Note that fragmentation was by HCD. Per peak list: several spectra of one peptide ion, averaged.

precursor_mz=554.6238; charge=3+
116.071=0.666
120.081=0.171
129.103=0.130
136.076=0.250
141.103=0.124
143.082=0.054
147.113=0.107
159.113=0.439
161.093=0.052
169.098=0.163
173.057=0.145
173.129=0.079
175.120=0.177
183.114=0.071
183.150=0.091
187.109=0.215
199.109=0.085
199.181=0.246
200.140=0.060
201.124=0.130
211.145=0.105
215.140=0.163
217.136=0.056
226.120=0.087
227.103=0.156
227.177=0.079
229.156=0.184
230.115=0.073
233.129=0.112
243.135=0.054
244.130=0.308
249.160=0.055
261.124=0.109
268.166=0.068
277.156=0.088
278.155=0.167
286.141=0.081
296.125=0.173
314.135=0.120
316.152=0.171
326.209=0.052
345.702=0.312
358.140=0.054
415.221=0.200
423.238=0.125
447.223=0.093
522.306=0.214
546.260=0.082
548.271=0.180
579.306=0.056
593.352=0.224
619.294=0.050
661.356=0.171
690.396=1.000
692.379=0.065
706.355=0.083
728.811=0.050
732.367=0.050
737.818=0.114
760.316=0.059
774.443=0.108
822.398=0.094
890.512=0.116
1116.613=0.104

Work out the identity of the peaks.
{"imm F": 120.08, "a2": 159.11, "b2-H2O": 169.10, "y1": 175.12, "b2": 187.11, "int. PAV": 268.17, "int. PES-H2O": 296.13, "int. PES": 314.14, "b3": 316.15, "y6++": 345.70, "int. MPE": 358.14, "b4": 415.22, "y3": 423.24, "y4": 522.31, "b5": 546.26, "y6": 690.40, "y8": 890.51, "y10": 1116.61}

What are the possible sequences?
SVEVMPESLPAVFTR (confidence 0.99)